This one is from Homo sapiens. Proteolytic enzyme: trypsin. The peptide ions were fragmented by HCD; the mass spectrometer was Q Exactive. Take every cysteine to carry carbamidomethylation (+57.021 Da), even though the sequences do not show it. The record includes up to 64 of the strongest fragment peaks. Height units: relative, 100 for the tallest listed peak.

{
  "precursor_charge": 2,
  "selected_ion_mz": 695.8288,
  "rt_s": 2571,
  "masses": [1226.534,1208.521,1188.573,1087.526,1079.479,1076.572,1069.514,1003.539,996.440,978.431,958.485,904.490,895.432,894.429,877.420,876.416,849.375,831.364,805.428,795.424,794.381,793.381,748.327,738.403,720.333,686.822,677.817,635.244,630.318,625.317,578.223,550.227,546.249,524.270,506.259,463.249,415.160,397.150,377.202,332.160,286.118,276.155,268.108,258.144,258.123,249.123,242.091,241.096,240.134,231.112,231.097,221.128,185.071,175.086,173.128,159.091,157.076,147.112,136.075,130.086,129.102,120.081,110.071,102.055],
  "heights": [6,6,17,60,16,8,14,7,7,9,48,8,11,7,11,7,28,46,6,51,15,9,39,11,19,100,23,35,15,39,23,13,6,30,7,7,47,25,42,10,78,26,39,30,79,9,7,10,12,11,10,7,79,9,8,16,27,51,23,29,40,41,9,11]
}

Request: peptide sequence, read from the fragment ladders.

The precursor m/z of 695.8288 at charge 2+ translates to a neutral mass of 1389.643 Da.

y ions, from the C-terminus, starting at water plus a proton (19.018):
y1 147.112: +128.094 = K
y2 276.155: +129.043 = E
y3 377.202: +101.047 = T
y4 524.270: +147.068 = F
y5 625.317: +101.047 = T
y6 738.403: +113.086 = L/I
y7 795.424: +57.021 = G
y8 958.485: +163.061 = Y
y9 1087.526: +129.041 = E
y10 1188.573: +101.047 = T
From the last y ion to the intact peptide (MH+): 202.08 = possibly A + M, or D + S, or T + T (order not shown)

Putting the steps together: [gap 202.08]TEYGLTFTEK. This is not a full sequence. Any L could be I.

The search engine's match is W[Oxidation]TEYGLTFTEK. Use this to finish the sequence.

The gap of 202.08 is W[Oxidation], calculated 202.074.
Total: 1389.645 Da calculated, 1389.643 Da from the precursor.

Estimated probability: 0.90
Fragment annotation: immonium E (102.055) | immonium F (120.081) | y1-H2O (129.102) | y1-NH3 (130.086) | immonium Y (136.075) | y1 (147.112) | immonium W (159.091) | a1 (175.086) | int. TF-CO (221.128) | int. TE (231.097) | int. TF-H2O (231.112) | int. TF (249.123) | y2-H2O (258.144) | y2 (276.155) | b2-H2O (286.118) | y3 (377.202) | b3-H2O (415.160) | y4-H2O (506.259) | y4 (524.270) | b4-H2O (578.223) | y5 (625.317) | b5-H2O (635.244) | prec-H2O++ (686.822) | y6 (738.403) | b6-H2O (748.327) | y7 (795.424) | b7-H2O (849.375) | y8 (958.485) | b8-H2O (996.440) | y9-H2O (1069.514) | y9 (1087.526) | y10 (1188.573) | b10-H2O (1226.534)